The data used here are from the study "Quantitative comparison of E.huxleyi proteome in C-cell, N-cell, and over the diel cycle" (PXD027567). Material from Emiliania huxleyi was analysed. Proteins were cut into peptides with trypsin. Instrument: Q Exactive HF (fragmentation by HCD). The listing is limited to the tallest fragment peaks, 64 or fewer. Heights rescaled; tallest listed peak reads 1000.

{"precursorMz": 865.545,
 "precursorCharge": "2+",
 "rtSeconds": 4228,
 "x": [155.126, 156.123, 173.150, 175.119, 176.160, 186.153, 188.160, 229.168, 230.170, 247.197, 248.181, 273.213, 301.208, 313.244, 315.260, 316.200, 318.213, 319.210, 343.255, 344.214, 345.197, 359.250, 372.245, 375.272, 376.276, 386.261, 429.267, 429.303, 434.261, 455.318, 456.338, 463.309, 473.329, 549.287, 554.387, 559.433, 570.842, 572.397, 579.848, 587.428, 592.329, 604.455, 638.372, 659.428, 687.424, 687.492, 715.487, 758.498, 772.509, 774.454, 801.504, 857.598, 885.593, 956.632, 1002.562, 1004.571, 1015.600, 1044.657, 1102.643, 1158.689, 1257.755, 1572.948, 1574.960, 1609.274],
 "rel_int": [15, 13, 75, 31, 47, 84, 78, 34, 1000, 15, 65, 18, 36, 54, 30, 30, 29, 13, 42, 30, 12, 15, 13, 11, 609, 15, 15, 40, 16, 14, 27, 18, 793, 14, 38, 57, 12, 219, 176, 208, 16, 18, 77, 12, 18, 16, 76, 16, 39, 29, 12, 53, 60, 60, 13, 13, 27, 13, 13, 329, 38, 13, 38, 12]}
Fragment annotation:
m/z 376.276: y1 +K[TMT6plex]
m/z 473.329: y2 +P
m/z 572.397: y3 +V
m/z 687.424: y4 +D
m/z 774.454: y5 +S
m/z 1015.600: y8 +GLA
m/z 587.428: b1 +[TMT6plex]-K[TMT6plex]
m/z 715.487: b2 +Q
m/z 772.509: b3 +G
m/z 885.593: b4 +L
m/z 956.632: b5 +A
m/z 1158.689: b7 +SD
m/z 579.848: b7 2+
m/z 1257.755: b8 +V
m/z 359.250: y1-NH3
m/z 455.318: y2-H2O
m/z 554.387: y3-H2O
m/z 570.842: b7-H2O 2+
m/z 559.433: a1
m/z 687.492: a2
m/z 857.598: a4
m/z 230.170: cleaved tag
Leading candidate: [TMT6plex]-K[TMT6plex]QGLASDVPK[TMT6plex]
Reliability: 99%
Modifications: a TMT 6/10/11-plex tag on the N-terminus, a TMT 6/10/11-plex tag on K1 and a TMT 6/10/11-plex tag on K10
Formula: C69[13C]12H139N16[15N]3O21
Intensity explained: 77%
Bonds covered: 9 of 9
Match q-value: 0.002
From protein: J domain-containing protein (EMIHUDRAFT_252473, R1DM18)
Location: 236-245
Peptide ends: one end was not made by the enzyme